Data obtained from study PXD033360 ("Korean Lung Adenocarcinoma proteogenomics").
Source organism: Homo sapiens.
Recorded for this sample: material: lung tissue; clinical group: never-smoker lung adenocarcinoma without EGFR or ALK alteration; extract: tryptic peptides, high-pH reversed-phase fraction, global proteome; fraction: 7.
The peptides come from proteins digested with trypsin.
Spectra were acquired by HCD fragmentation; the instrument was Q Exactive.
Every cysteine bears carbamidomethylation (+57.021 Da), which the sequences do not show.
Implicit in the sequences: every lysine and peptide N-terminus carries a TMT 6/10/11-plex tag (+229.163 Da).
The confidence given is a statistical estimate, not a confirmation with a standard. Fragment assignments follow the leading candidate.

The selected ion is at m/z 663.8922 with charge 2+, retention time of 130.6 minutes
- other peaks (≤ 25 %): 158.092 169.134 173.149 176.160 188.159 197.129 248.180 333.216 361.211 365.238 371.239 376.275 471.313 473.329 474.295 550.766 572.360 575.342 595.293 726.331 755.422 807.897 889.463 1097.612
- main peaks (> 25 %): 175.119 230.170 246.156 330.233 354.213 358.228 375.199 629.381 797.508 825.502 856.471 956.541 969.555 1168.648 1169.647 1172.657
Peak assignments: {"175.119": "y1 +R", "371.239": "y3 +PV", "755.422": "y7", "856.471": "y8 +T", "969.555": "y9 +L", "358.228": "b1 +Q", "471.313": "b2 +L", "572.360": "b3 +T", "629.381": "b4 +G", "825.502": "b6 +PV", "956.541": "b7 +M", "158.092": "y1-NH3", "354.213": "y3-NH3", "330.233": "a1", "797.508": "a6", "169.134": "PV-CO internal", "197.129": "PV internal", "230.170": "tag ion"}
Peptide call: QLTGPVMPVR (prob. 99%)
Molecular formula: C56[13C]4H104N15[15N]O15S
Monoisotopic mass: 1325.7692 Da
Precursor mass error: +0.5 ppm
Explained intensity: 58%
Bonds covered: 7 of 9
Protein match: Large ribosomal subunit protein eL13 (RPL13, P26373)
Position in protein: 149-158
Species: Homo sapiens
Measured neutral mass: 1325.770 Da
Termini: one end was not made by the enzyme
Order not shown by the fragments: P5-V6, P8-V9